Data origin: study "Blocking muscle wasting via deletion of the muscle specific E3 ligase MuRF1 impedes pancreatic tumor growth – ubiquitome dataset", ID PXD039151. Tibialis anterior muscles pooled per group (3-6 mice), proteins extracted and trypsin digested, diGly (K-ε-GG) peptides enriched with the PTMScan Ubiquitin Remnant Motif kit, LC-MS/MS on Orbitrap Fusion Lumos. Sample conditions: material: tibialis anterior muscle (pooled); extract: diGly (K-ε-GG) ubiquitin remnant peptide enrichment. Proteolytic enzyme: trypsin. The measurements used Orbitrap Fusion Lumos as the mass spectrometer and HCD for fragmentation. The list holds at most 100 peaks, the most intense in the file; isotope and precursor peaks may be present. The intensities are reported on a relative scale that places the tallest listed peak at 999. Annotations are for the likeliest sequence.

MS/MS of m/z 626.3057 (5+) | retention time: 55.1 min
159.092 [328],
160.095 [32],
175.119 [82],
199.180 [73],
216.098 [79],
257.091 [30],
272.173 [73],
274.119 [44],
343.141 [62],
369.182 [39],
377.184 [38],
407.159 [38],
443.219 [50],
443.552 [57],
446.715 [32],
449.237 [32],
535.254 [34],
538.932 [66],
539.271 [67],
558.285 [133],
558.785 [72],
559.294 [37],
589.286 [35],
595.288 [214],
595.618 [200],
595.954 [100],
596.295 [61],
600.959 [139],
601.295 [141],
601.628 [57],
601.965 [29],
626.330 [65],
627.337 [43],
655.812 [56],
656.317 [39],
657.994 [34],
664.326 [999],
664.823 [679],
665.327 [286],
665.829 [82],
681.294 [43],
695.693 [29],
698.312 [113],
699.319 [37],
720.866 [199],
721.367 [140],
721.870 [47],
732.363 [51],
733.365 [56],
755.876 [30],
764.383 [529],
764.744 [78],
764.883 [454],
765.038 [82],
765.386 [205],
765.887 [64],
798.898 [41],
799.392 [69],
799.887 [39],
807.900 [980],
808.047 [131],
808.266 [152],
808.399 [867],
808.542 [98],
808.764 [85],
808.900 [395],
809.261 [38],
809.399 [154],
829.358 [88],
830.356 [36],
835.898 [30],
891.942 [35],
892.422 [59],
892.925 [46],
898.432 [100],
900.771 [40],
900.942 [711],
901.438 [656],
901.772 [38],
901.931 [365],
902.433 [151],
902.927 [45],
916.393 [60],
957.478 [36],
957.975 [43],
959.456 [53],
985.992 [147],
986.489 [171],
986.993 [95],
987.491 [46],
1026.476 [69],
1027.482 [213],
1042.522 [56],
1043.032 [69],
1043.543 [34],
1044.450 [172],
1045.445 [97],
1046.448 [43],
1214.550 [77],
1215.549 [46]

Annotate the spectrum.
175.119 y1; 449.237 y3; 733.365 y5; 959.456 y7; 558.285 y8^2+; 443.219 y10^3+; 720.866 y11^2+; 764.383 y12^2+; 807.900 y13^2+; 538.932 y13^3+; 600.959 y14^3+; 957.478 y15^2+; 985.992 y16^2+; 1042.522 y17^2+; 535.254 b4; 698.312 b5; 829.358 b6; 916.393 b7; 1044.450 b8; 1214.550 b10; 664.326 b11^2+; 900.942 b15^2+; 755.876 y12-17^2+; 798.898 y13-18^2+; 799.392 y13-17^2+; 681.294 b5-17; 655.812 b11-17^2+; 891.942 b15-18^2+; 892.422 b15-17^2+; 216.098 internal SQ; 274.119 internal WS; 407.159 internal ENY; 595.288 internal PDRPE; 159.092 imm. W; 160.095 imm. W 13C; 443.552 y10^3+ 13C; 539.271 y13^3+ 13C; 558.785 y8^2+ 13C; 596.295 internal PDRPE 13C; 601.295 y14^3+ 13C; 601.628 y14^3+ 13C2; 601.965 y14^3+ 13C3; 656.317 b11-17^2+ 13C; 664.823 b11^2+ 13C; 665.327 b11^2+ 13C2; 665.829 b11^2+ 13C3; 699.319 b5 13C; 721.367 y11^2+ 13C; 721.870 y11^2+ 13C2; 764.883 y12^2+ 13C; 765.386 y12^2+ 13C2; 765.887 y12^2+ 13C3; 799.887 y13-17^2+ 13C; 808.399 y13^2+ 13C; 808.900 y13^2+ 13C2; 809.399 y13^2+ 13C3; 830.356 b6 13C; 892.925 b15-17^2+ 13C; 901.438 b15^2+ 13C; 957.975 y15^2+ 13C; 986.489 y16^2+ 13C; 986.993 y16^2+ 13C2; 987.491 y16^2+ 13C3; 1043.032 y17^2+ 13C; 1045.445 b8 13C; 1046.448 b8 13C2; 1215.549 b10 13C

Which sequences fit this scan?
1) YKENYMSQLGIWSSIPDRPEHFHHR: 0.99

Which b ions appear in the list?
b4, b5, b6, b7, b8, b10, b11 and b15.

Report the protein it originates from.
Nebulin (Neb, A0A571BF58), residues 6025 to 6049.